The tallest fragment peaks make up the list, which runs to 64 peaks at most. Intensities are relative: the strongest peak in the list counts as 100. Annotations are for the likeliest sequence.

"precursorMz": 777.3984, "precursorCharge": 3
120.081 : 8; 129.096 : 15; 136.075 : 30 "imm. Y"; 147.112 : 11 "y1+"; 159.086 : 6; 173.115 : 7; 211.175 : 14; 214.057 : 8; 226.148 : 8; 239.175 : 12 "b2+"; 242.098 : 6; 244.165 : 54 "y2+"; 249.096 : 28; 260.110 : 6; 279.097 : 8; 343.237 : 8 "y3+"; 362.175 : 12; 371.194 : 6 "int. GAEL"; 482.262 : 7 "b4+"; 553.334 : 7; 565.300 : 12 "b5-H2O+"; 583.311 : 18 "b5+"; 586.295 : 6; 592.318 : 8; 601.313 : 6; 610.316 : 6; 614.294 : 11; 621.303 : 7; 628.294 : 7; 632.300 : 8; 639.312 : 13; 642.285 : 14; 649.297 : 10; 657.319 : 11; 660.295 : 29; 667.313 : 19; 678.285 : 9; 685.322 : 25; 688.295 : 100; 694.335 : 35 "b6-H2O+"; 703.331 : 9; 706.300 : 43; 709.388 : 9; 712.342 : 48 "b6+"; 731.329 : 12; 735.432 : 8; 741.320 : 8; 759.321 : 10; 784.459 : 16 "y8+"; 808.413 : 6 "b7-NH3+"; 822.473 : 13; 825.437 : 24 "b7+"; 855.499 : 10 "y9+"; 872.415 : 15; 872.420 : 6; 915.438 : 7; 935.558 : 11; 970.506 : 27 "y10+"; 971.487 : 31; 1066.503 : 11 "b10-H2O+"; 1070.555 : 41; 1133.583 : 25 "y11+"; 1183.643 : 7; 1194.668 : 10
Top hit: [+26.0157]-VLENTEIGDSIYDAAGAELVPK
Estimated confidence: 85%
Modifications: an acetaldehyde adduct on the N-terminus
Precursor mass error: +1.9 ppm
Bonds covered: 12 of 21
Neutral mass: 2329.173 Da
Stretches of unproven order: V1-L2, E3-N4, G8-I11, A15-L19

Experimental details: The digesting enzyme was trypsin.